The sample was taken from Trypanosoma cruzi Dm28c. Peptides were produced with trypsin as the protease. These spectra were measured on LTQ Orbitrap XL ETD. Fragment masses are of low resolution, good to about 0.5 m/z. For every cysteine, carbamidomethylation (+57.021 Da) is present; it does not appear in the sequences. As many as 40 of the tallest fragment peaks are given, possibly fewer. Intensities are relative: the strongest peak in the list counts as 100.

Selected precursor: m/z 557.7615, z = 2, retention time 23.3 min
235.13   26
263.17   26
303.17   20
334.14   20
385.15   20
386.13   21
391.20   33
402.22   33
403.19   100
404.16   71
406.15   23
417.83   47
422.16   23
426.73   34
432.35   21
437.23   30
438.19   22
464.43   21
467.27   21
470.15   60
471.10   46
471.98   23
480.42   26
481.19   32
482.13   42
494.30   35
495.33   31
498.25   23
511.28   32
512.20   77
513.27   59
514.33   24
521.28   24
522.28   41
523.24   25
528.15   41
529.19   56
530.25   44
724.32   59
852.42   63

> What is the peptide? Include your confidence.
YVQYEEQR
How sure: 95%

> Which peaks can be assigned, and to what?
303.17 y2
432.35 y3
724.32 y5
852.42 y6
426.73 y6++
263.17 b2
391.20 b3
235.13 a2